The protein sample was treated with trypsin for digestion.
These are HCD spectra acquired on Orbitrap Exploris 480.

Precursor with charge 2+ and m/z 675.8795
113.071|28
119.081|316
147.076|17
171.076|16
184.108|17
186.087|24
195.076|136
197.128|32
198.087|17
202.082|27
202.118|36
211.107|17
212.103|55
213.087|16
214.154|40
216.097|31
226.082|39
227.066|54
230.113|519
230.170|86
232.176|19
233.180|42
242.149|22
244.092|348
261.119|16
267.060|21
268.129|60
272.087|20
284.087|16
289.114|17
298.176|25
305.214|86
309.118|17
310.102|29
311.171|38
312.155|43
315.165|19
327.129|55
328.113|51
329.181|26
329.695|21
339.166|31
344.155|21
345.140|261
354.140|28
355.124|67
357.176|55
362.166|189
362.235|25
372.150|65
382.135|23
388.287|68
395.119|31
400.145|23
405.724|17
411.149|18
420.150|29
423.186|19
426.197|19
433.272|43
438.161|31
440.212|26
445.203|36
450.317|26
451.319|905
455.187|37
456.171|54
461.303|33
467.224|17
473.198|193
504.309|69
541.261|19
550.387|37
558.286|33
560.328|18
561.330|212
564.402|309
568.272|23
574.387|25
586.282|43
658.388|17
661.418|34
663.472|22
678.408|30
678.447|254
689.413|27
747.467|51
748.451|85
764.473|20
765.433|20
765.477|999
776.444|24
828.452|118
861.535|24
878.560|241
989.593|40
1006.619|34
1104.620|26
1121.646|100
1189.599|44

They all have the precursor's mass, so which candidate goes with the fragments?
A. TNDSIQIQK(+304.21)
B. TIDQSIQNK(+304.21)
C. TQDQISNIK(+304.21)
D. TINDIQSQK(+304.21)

It is C, TQDQISNIK(+304.21). Series b and y, matched ions: 2 for A, 1 for B, 12 for C and 2 for D.

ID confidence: near certain, 99%
Fragment matches:
- y4, 765.477
- y1, 451.319
- b2, 230.113
- internal-QD, 244.092
- y2, 564.402
- b3, 345.140
- y3, 678.447
- y5, 878.560
- y7(2+), 561.330
- b4, 473.198
- y7, 1121.646
- intact tag, 305.214
- y4-NH3, 748.451
- internal-QDQ, 372.150
- b3-H2O, 327.129
- b2-H2O, 212.103
- internal-DQI, 357.176
- b4-NH3, 456.171
- b3-NH3, 328.113
- y4-H2O, 747.467
- b5, 586.282
- y6-NH3, 989.593
- internal-QI-CO, 214.154
- internal-QIS-H2O, 311.171
- b4-H2O, 455.187
- a4, 445.203
- a2, 202.118
- y6, 1006.619
- y3-NH3, 661.418
- a5, 558.286
- internal-QD-CO, 216.097
- internal-SN, 202.082
- y7-NH3, 1104.620
- internal-QIS, 329.181
- y5-NH3, 861.535
- b5-H2O, 568.272
- internal-QI, 242.149
- internal-ISN, 315.165
- b2-NH3, 213.087